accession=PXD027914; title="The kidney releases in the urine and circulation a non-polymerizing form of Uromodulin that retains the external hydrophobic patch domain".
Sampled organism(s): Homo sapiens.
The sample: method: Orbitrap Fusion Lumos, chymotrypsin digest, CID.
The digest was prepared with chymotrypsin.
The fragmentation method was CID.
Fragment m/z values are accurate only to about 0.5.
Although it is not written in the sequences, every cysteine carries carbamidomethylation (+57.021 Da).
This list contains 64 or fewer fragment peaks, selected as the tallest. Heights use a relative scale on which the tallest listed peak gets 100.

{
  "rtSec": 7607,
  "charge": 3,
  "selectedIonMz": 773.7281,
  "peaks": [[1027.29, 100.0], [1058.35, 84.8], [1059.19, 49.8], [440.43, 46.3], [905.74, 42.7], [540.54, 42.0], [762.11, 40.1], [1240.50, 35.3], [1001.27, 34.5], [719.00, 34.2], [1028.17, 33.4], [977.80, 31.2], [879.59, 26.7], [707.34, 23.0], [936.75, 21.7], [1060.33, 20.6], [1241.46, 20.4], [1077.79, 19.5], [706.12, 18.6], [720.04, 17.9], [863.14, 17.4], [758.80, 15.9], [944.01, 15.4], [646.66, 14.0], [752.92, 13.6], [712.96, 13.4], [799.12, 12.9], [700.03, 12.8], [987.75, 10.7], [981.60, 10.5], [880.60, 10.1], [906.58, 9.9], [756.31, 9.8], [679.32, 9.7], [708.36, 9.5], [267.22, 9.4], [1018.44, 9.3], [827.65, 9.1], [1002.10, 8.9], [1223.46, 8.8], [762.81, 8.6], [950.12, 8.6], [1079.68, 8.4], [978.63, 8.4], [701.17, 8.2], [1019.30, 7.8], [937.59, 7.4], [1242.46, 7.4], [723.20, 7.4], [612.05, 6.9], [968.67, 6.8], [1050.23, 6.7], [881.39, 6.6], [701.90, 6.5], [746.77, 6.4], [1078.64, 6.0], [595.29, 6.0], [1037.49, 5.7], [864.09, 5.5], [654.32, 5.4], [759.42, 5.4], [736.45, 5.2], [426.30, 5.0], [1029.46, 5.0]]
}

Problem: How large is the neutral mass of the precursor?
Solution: The expression (m/z − 1.00728) × 3 evaluates to 2318.162 Da.

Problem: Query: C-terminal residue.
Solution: Tryptophan (W).

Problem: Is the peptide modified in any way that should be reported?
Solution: Yes. Modification(s): oxidation on M18.

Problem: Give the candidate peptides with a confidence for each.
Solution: SLPKLDKIAIPDFGTGAM[+15.9949]ENW
Estimated probability: 99%
Not ruled out: none

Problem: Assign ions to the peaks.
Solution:
426.30  b4
540.54  b10++
595.29  y4
646.66  b12++
654.32  b6
706.12  y6-NH3 or b20+++
707.34  y19+++
723.20  y6
799.12  b15++
827.65  b16++
863.14  b17++
936.75  b18++
1001.27  b19++
1058.35  b20++
1079.68  b10
1223.46  y11-NH3
1240.50  y11
1241.46  y11 isotope

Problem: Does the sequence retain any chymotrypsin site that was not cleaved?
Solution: 2, after L5 and F13.

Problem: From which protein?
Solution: Glutamyl aminopeptidase (ENPEP, Q07075), residues 342 to 362.

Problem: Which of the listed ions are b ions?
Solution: b4, b6, b10, b12, b15, b16, b17, b18, b19 and b20.

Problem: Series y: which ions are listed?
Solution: y4, y6, y11 and y19.